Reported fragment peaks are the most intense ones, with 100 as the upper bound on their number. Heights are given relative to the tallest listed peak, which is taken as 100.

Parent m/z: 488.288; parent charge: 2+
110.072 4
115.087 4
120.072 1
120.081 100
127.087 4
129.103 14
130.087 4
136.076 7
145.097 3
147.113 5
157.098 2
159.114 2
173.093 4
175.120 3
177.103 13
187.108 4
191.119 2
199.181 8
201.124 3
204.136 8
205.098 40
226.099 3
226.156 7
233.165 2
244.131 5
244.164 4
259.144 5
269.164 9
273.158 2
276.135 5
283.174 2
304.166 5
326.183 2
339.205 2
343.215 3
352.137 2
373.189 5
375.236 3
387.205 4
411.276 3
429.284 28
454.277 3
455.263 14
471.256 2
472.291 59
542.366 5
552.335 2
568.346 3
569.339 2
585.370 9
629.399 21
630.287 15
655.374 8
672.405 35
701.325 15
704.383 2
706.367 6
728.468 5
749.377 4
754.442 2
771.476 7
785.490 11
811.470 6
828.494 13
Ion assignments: Imm-F = 120.081 | y1-H2O = 129.103 | y1-NH3 = 130.087 | y1 = 147.113 | int. GV = 157.098 | a2 = 177.103 | y2-NH3 = 187.108 | int. SL = 201.124 | y2 = 204.136 | b2 = 205.098 | int. GVS = 244.131 | int. PK[Carbamyl] = 269.164 | b3 = 304.166 | int. PK[Carbamyl]G = 326.183 | b4-H2O = 373.189 | y3 = 375.236 | y4-H2O = 454.277 | y4-NH3 = 455.263 | y4 = 472.291 | y5-NH3 = 568.346 | y5 = 585.370 | y6-NH3 = 655.374 | y6 = 672.405 | y7-NH3 = 754.442 | y7 = 771.476 | y8-NH3 = 811.470 | y8 = 828.494
Candidate: FGVSLPK[Carbamyl]GK (confidence 0.90)
Molecular formula: C45H74N12O12
Share of listed intensity explained: 65%
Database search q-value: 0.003
Measured neutral mass: 974.561 Da
Order not shown by the fragments: none

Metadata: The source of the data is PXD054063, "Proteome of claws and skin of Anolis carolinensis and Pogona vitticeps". The study covers Anolis carolinensis and Pogona vitticeps. Sample conditions: material: back skin. Peptides were generated by digestion with trypsin. MS instrument: Orbitrap Exploris 480 | fragmentation: HCD.